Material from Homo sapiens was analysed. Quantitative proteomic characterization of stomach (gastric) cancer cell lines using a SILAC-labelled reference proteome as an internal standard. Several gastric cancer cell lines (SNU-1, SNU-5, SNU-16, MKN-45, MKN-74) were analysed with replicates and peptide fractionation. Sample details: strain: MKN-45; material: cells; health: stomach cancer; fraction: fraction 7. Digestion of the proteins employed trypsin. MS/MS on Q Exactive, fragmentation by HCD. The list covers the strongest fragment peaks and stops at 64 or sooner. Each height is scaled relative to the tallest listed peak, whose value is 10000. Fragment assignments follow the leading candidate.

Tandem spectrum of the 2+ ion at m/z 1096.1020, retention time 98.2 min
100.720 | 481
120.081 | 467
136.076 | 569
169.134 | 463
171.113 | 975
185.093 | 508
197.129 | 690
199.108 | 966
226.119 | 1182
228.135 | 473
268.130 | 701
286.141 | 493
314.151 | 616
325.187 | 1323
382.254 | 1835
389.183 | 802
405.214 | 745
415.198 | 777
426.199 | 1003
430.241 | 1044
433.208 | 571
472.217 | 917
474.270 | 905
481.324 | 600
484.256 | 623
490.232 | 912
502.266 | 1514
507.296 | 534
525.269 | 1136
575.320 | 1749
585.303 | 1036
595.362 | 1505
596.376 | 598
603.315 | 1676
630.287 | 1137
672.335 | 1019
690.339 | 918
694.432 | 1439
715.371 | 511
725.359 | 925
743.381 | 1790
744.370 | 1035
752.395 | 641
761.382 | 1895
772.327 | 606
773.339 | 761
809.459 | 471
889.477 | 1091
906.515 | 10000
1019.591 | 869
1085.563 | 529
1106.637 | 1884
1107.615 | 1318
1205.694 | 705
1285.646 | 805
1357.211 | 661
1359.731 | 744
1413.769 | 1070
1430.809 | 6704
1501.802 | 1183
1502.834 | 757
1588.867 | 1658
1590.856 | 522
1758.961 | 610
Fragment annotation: y8 (906.515), y13 (1430.809), b8 (761.382), y10 (1106.637), y3 (382.254), b8-H2O (743.381), a6 (575.320), b6 (603.315), y15 (1588.867), int. PSFGI (502.266), y5 (595.362), y6 (694.432), int. PQV (325.187), int. PQ (226.119), int. PDVNV (525.269), y8-NH3 (889.477), y13-NH3 (1413.769), b6-H2O (585.303), b7-H2O (672.335), int. PDVN (426.199), a2 (171.113), b2 (199.108), b7 (690.339), b5-H2O (472.217), b5 (490.232), y9 (1019.591), int. PSFG (389.183), b4-H2O (415.198), a4 (405.214), y11 (1205.694), b3-H2O (268.130), y17 (1758.961), y4 (481.324), b4 (433.208), b11 (1085.563), int. PS (185.093), b3 (286.141), int. QV (228.135), y7 (809.459), imm(F) (120.081)
Top hit: TPSFGISAPQVSIPDVNVNLK[Label:13C(6)15N(2)]
Assignment confidence: confident, 99%
Other candidates: none
Modifications: a heavy SILAC label on K21
Share of listed intensity explained: 76%
Bonds covered: 16 of 20
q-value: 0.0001
Observed mass: 2190.189 Da
Stretches of unproven order: T1-P2, P9-Q10, N19-K21